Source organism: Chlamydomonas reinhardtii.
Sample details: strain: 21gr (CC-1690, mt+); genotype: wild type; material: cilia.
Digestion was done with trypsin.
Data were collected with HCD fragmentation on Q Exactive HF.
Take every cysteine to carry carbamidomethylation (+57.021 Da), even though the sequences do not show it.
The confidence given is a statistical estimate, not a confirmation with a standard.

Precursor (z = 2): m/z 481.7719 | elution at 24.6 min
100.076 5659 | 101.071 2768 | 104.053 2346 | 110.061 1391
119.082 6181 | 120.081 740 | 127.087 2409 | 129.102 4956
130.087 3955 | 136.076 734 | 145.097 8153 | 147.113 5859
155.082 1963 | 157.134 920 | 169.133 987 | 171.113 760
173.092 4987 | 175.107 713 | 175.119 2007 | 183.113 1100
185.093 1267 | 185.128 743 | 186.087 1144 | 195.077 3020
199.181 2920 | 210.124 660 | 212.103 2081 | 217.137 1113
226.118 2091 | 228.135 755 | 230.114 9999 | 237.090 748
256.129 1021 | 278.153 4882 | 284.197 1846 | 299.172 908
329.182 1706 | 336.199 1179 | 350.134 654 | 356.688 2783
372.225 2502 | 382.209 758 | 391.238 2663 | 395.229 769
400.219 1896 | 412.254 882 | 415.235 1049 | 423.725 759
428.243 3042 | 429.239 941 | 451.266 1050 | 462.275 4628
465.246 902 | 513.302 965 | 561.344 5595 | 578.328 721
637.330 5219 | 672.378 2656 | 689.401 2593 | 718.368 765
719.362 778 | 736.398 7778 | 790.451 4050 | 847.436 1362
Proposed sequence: ATTQVALMK (prob. 99%)
PTMs: none
Chemical formula: C41H75N11O13S
Theoretical neutral mass: 961.5267 Da
Bond coverage: 7 of 8
Protein match: Flagellar radial spoke protein 1 (RSP1, Q27YU0)
Protein positions: 444-452
Observed mass: 961.529 Da
Residues whose order the peaks leave open: A1-T2
Explained peaks:
ion	m/z
Q immonium	101.071
M immonium	104.053
y1-H2O	129.102
y1-NH3	130.087
a2	145.097
y1	147.113
b2-H2O	155.082
b2	173.092
b3-H2O	256.129
y2	278.153
VAL internal	284.197
QVA internal	299.172
TQV internal	329.182
y3	391.238
TQVA internal	400.219
QVAL internal	412.254
VALM internal	415.235
y4	462.275
y5	561.344
y6-NH3	672.378
y6	689.401
y7	790.451